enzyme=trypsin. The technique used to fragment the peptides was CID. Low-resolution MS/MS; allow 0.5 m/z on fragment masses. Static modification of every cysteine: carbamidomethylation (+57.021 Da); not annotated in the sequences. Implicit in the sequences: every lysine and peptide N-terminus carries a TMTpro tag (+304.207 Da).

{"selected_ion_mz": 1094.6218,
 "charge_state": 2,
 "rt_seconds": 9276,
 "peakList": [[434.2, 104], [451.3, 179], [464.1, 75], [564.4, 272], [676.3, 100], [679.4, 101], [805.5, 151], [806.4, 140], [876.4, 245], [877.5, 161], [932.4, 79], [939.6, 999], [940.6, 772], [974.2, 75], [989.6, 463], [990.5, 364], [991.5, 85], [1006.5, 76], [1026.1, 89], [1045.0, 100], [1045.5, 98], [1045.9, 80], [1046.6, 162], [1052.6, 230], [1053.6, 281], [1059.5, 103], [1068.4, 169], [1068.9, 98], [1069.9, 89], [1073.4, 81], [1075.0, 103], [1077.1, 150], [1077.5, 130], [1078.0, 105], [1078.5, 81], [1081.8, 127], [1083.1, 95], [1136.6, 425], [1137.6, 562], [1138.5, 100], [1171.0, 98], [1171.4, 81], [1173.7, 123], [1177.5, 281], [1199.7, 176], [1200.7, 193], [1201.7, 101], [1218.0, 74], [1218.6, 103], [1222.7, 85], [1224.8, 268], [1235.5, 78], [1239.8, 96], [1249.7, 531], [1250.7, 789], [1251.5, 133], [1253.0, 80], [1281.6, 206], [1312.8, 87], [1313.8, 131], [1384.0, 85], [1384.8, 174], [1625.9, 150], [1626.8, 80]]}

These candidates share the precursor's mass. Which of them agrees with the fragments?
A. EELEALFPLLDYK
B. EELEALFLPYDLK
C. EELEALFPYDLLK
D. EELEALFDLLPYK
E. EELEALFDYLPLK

EELEALFLPYDLK, labeled B. How many b and y ions does each candidate match? 12 for A, 16 for B, 13 for C, 13 for D and 14 for E.

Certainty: confident
Fragment ions: 434.2 is b1; 451.3 is y1; 564.4 is y2; 676.3 is b3; 679.4 is y3; 805.5 is b4; 876.4 is b5; 877.5 is b5 iso1; 939.6 is y5; 989.6 is b6; 990.5 is b6 iso1; 1052.6 is y6; 1136.6 is b7; 1199.7 is y7; 1249.7 is b8; 1312.8 is y8; 1384.0 is y9; 1625.9 is y11; 1626.8 is y11 iso1